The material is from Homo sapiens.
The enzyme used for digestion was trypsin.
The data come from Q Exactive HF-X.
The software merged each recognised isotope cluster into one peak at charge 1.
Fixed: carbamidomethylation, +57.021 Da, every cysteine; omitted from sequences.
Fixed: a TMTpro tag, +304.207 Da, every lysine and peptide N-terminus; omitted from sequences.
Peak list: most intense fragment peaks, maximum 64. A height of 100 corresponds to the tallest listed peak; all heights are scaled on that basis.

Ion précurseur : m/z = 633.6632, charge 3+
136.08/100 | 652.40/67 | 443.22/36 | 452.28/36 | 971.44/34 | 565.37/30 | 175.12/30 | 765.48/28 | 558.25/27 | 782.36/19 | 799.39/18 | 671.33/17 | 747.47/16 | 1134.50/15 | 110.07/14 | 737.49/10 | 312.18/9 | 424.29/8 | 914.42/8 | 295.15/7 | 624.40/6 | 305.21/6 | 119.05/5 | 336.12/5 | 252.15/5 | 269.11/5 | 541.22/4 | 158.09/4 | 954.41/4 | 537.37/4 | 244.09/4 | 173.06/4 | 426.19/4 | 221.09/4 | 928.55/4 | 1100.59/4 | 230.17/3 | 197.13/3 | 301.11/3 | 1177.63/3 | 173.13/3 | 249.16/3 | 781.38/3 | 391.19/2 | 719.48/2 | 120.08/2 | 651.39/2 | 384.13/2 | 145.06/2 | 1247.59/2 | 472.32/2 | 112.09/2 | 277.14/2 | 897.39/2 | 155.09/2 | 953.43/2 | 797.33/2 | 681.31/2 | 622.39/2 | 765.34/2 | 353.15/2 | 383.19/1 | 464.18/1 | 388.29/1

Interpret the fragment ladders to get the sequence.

Since the precursor at m/z 633.6632 has charge 3+, its neutral mass is 1897.968 Da.

y series read C-terminus first; origin at water plus a proton (19.018):
y1 175.12: +156.10 = R
y2 312.18: +137.06 = H
y3 443.22: +131.04 = M
y4 558.25: +115.03 = D
y5 671.33: +113.08 = L/I
y6 799.39: +128.06 = Q
y7 914.42: +115.03 = D
y8 971.44: +57.02 = G
y9 1134.50: +163.06 = Y
y10 1247.59: +113.09 = L/I
From the end of the y ladder to the whole peptide (MH+): 651.39 = residues left unassigned

b ions read from the N-terminal end; the starting point is a proton (1.007):
b1 452.28: +451.27 = F with the terminal +304.21
b2 565.37: +113.09 = L/I
b3 652.40: +87.03 = S
b4 765.48: +113.08 = L/I
b5 928.55: +163.07 = Y
b7 1100.59: +172.04 = possibly D + G

Answer: the peptide is FLSLYGDQIDMHR, with calculated mass 1897.968 Da. Caveat: nothing in these steps tells L from I.

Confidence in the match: 0.99
Peak identities: 110.07 is immonium H, 112.09 is immonium R-NH3, 120.08 is immonium F, 136.08 is immonium Y, 145.06 is int. GD-CO, 158.09 is y1-NH3, 173.06 is int. GD, 175.12 is y1, 221.09 is int. YG, 244.09 is int. DQ, 269.11 is int. MH, 295.15 is y2-NH3, 301.11 is int. GDQ, 305.21 is intact tag, 312.18 is y2, 336.12 is int. YGD, 384.13 is int. DMH, 391.19 is y6-H2O²⁺, 424.29 is a1, 426.19 is y3-NH3, 443.22 is y3, 452.28 is b1, 464.18 is int. YGDQ, 537.37 is a2, 541.22 is y4-NH3, 558.25 is y4, 565.37 is b2, 624.40 is a3, 652.40 is b3, 671.33 is y5, 737.49 is a4, 747.47 is b4-H2O, 765.48 is b4, 781.38 is y6-H2O, 782.36 is y6-NH3, 799.39 is y6, 897.39 is y7-NH3, 914.42 is y7, 928.55 is b5, 953.43 is y8-H2O, 954.41 is y8-NH3, 971.44 is y8, 1100.59 is b7, 1134.50 is y9, 1247.59 is y10